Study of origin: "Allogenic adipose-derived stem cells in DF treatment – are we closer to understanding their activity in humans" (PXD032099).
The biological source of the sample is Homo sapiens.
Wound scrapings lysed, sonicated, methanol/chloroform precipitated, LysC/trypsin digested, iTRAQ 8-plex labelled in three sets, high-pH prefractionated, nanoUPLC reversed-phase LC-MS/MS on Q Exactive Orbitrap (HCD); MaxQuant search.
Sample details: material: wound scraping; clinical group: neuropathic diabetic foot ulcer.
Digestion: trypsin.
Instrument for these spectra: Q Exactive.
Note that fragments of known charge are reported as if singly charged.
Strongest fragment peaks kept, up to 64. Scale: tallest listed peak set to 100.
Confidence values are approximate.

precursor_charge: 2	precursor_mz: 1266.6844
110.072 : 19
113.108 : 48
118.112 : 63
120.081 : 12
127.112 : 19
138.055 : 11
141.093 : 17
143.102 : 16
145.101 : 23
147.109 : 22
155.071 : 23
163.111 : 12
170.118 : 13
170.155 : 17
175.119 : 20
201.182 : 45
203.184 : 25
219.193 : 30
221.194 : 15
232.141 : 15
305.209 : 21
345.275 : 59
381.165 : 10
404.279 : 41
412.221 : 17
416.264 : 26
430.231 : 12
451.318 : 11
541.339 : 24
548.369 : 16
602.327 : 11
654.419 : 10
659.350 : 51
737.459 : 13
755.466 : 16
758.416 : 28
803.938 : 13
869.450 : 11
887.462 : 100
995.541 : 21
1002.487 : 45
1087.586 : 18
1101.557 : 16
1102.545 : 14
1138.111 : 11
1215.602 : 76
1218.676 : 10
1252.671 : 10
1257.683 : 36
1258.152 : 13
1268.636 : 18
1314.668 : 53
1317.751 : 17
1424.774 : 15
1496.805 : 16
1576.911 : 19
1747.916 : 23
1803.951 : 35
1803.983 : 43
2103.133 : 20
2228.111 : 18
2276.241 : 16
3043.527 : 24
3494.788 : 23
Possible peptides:
- (itraq4)-VEDLSTC(cam)NDLIAK(itraq4)HGTALQR via the M+3 peak, probability 55%
- (itraq4)-SVTGVGFYMPMGRIK(itraq4)GTLSSR, probability 5%
- none of these, probability 40%
Another sequence also explains some of the peaks.
Measured neutral mass: 2531.354 Da (M+3 peak)
Fragment matches under the best match:
175.119 y(1)
416.264 y(3)
1747.916 b(13)
110.072 imm. H